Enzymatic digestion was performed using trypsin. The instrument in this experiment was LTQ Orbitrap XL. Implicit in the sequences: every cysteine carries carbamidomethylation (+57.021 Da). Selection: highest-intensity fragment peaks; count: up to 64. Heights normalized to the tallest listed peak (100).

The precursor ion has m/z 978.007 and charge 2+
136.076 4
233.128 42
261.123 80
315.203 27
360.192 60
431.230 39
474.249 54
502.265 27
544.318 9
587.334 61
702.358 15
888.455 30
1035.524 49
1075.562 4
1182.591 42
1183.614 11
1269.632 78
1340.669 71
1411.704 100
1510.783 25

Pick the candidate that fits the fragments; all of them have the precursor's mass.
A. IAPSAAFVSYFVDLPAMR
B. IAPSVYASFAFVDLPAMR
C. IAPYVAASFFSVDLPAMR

The answer is C.

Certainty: 99%
Identified fragments: 136.076 is Imm-Y | 233.128 is internal-PY-CO | 261.123 is internal-PY | 360.192 is internal-PYV | 431.230 is internal-APYV | 474.249 is y(4) | 502.265 is internal-PYVAA | 544.318 is b(5) | 587.334 is y(5) | 702.358 is y(6) | 888.455 is y(8) | 1035.524 is y(9) | 1182.591 is y(10) | 1269.632 is y(11) | 1340.669 is y(12) | 1411.704 is y(13) | 1510.783 is y(14)